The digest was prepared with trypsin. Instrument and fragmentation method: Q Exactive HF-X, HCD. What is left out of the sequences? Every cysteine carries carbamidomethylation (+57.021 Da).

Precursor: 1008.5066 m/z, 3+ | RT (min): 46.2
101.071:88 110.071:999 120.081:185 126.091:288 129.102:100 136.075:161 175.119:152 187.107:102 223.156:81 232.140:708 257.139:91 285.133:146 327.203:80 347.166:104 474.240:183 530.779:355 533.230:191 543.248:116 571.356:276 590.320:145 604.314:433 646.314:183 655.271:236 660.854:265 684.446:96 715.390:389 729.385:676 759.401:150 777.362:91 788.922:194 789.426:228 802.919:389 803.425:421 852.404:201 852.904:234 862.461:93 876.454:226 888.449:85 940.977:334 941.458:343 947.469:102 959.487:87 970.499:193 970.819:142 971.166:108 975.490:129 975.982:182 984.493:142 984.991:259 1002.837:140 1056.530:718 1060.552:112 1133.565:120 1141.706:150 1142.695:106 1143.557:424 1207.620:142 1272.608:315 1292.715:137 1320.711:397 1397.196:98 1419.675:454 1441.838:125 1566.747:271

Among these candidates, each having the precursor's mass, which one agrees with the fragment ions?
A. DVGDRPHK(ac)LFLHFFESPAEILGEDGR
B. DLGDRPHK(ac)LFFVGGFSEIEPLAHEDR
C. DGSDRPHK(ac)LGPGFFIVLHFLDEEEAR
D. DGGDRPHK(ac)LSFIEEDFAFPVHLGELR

Option A, DVGDRPHK(ac)LFLHFFESPAEILGEDGR. Matches (b and y ions) = 29 for A, 2 for B, 1 for C and 1 for D.

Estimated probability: 99%
Peak labels: 110.071: immonium H | 120.081: immonium F | 126.091: immonium K(ac)-NH3 | 175.119: y(1) | 187.107: a(2) | 232.140: y(2) | 257.139: internal HF-CO | 285.133: internal HF | 347.166: y(3) | 474.240: b(8)²⁺ | 530.779: b(9)²⁺ | 533.230: y(5) | 543.248: b(5) | 604.314: b(10)²⁺ | 646.314: y(6) | 660.854: b(11)²⁺ | 729.385: b(12)²⁺ | 759.401: y(7) | 777.362: b(7) | 802.919: b(13)²⁺ | 803.425: b(13)²⁺ iso1 | 852.404: y(15)²⁺ | 852.904: y(15)²⁺ iso1 | 876.454: b(14)²⁺ | 888.449: y(8) | 940.977: b(15)²⁺ | 941.458: y(9)-H2O | 947.469: b(8) | 959.487: y(9) | 975.490: b(16)-H2O²⁺ | 975.982: b(16)-NH3²⁺ | 984.493: b(16)²⁺ | 984.991: b(16)²⁺ iso1 | 1002.837: precursor-NH3³⁺ | 1056.530: y(10) | 1060.552: b(9) | 1143.557: y(11) | 1207.620: b(10) | 1272.608: y(12) | 1292.715: a(11) | 1320.711: b(11) | 1419.675: y(13) | 1566.747: y(14)